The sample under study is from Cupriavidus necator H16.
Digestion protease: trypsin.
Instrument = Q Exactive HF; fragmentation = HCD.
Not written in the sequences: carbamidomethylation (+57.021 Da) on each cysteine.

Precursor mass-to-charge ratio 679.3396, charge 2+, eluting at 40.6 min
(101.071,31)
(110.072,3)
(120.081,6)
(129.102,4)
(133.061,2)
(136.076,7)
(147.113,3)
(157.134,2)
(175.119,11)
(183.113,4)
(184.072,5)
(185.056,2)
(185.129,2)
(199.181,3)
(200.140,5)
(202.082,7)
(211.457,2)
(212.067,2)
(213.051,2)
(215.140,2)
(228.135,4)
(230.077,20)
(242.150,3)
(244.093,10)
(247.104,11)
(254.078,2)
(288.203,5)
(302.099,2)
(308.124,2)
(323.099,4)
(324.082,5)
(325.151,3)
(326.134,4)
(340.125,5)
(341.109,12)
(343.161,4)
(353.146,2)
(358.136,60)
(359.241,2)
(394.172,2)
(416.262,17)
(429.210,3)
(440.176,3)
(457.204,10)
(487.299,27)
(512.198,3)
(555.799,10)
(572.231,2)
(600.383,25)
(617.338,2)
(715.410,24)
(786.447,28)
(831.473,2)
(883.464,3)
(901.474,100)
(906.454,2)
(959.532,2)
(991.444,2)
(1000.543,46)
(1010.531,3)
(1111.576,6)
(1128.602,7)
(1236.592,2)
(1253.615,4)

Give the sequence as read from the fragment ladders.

The precursor at m/z 679.3396, charge 2+, has a neutral mass of 1356.665 Da.

Here is the y series, read from the C-terminus and starting from water plus a proton (19.018):
y1 175.119: +156.101 = R
y2 288.203: +113.084 = L/I
y3 359.241: +71.038 = A
y4 416.262: +57.021 = G
y5 487.299: +71.037 = A
y6 600.383: +113.084 = L/I
y7 715.410: +115.027 = D
y8 786.447: +71.037 = A
y9 901.474: +115.027 = D
y10 1000.543: +99.069 = V
y11 1128.602: +128.059 = Q
End of the y ladder to MH+: 229.07 = possibly D + N (order not shown)

Starting from a proton (1.007), the b series reads from the N-terminus:
b2 230.077: +229.070 = possibly D + N (order not shown)
b3 358.136: +128.059 = Q
b4 457.204: +99.068 = V
b5 572.231: +115.027 = D

Reading, N- to C-terminus: [gap 229.070]QVDADLAGALR (unresolved stretches are given as masses). Leu and Ile weigh the same, so both are written L.

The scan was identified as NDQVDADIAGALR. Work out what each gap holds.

Gap 229.070 -> ND (229.070)
The whole peptide comes to 1356.663 Da, against 1356.665 measured.

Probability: 99%
Annotated peaks: 101.07 = immonium Q, 157.13 = internal IA-CO, 175.12 = y1, 185.13 = internal IA, 200.14 = internal QV-CO, 202.08 = a2, 212.07 = b2-H2O, 213.05 = b2-NH3, 228.14 = internal QV, 230.08 = b2, 242.15 = internal IAG, 244.09 = internal DQ, 288.20 = y2, 302.10 = internal DAD, 340.13 = b3-H2O, 341.11 = b3-NH3, 343.16 = internal DQV, 358.14 = b3, 359.24 = y3, 416.26 = y4, 429.21 = a4, 440.18 = b4-NH3, 457.20 = b4, 487.30 = y5, 555.80 = y11-H2O²⁺, 572.23 = b5, 600.38 = y6, 715.41 = y7, 786.45 = y8, 883.46 = y9-H2O, 901.47 = y9, 1000.54 = y10, 1111.58 = y11-NH3, 1128.60 = y11